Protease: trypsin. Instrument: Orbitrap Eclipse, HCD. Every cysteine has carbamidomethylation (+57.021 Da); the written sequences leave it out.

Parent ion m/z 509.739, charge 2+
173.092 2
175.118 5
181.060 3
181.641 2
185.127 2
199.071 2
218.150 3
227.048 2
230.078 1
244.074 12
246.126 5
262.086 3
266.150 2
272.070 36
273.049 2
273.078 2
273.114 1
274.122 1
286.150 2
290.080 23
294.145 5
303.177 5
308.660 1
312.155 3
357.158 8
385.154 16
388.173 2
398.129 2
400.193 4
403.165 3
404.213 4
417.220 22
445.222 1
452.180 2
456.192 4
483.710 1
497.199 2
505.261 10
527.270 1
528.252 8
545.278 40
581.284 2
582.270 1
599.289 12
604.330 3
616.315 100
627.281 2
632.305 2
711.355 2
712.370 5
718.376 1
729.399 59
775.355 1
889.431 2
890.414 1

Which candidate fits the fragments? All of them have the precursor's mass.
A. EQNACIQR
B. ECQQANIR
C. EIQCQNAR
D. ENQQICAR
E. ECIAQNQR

E, sequence ECIAQNQR. Matched b and y ions by option: 4 for A, 5 for B, 3 for C, 3 for D and 11 for E.

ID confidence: 99%
Labelled peaks: 175.118 -> y1, 185.127 -> internal IA, 246.126 -> internal CI-CO, 262.086 -> a2, 272.070 -> b2-H2O, 274.122 -> internal CI, 286.150 -> y2-NH3, 290.080 -> b2, 303.177 -> y2, 308.660 -> y5^2, 385.154 -> b3-H2O, 400.193 -> y3-NH3, 403.165 -> b3, 417.220 -> y3, 445.222 -> y7^2, 456.192 -> b4-H2O, 527.270 -> y4-H2O, 528.252 -> y4-NH3, 545.278 -> y4, 599.289 -> y5-NH3, 616.315 -> y5, 712.370 -> y6-NH3, 729.399 -> y6, 889.431 -> y7